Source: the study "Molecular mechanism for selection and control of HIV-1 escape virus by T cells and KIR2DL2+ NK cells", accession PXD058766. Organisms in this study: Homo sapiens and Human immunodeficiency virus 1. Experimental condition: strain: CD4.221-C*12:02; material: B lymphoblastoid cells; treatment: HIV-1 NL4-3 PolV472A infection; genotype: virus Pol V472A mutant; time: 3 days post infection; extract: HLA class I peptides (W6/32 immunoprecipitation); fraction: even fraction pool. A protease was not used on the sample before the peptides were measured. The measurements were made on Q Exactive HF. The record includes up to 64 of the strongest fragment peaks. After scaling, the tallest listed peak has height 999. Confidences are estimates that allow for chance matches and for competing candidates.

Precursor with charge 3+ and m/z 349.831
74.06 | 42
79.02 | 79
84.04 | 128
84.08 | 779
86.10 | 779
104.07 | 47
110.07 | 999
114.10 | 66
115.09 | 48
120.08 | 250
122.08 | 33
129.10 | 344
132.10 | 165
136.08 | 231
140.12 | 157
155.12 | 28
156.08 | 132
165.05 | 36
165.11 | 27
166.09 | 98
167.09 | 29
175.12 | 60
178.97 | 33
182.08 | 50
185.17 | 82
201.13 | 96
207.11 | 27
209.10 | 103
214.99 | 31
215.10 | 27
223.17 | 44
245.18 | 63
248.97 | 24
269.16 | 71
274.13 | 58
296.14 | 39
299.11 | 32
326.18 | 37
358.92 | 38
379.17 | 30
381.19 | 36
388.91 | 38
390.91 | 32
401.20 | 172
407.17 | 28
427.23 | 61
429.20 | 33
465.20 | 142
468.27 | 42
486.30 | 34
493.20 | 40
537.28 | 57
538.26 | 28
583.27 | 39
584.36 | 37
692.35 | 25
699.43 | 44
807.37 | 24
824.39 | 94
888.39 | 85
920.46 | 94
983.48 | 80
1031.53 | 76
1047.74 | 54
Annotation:
ion	m/z
y1	132.10
y2	269.16
y3	326.18
y4	427.23
y6	692.35
b2	209.10
b4	493.20
y5-H2O	537.28
y5-NH3	538.26
b4-CH4SO	429.20
a4	465.20
internal TGH	296.14
imm. T	74.06
imm. Q-NH3	84.04
imm. L/I	86.10
imm. H	110.07
Sequences that fit:
#1 HAM(ox)HQTGHL	confident, 99%
Modified residues: oxidation on M3
Calculated monoisotopic mass: 1046.4716 Da
Share of listed intensity explained: 40%
From protein: U3 small nucleolar RNA-associated protein 6 homolog (UTP6, Q9NYH9)
Protein positions: 589-597